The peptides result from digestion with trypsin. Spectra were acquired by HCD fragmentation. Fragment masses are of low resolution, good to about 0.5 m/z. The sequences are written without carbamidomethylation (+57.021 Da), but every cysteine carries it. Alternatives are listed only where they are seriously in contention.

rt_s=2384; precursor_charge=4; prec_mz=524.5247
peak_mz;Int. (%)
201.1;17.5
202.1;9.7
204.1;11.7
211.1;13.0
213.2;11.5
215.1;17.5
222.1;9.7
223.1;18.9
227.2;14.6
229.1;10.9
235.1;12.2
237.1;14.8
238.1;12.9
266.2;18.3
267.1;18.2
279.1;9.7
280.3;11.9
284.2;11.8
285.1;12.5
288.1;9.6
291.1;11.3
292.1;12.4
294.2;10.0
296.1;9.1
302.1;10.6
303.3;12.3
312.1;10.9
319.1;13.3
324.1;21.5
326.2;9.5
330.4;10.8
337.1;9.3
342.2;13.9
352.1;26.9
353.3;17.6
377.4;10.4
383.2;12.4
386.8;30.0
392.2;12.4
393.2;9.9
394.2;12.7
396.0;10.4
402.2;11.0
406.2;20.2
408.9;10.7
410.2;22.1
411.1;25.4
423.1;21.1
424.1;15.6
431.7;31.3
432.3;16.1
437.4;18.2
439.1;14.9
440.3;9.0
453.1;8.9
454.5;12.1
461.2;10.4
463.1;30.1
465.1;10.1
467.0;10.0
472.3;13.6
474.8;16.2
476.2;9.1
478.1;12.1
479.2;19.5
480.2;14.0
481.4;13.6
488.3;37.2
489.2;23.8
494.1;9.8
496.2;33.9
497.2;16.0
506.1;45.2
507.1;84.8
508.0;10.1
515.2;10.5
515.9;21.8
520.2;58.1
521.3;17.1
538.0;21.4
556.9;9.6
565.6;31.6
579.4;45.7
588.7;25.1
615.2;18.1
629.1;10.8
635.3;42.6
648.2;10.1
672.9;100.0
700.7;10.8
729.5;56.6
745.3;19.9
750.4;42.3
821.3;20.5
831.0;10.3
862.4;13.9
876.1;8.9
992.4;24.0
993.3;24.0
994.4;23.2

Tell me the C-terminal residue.
Arginine (R).

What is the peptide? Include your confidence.
1. HKPVDITAIVTVADDGGSSGR: high

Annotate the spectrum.
266.2 b2; 319.1 y3; 406.2 y4; 431.7 b8^2; 463.1 y5; 488.3 b9^2; 520.2 y6; 521.3 y6 M+1; 538.0 b10^2; 579.4 b11-18^2; 635.3 y7; 750.4 y8; 821.3 y9; 862.4 b8

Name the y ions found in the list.
y3, y4, y5, y6, y7, y8 and y9.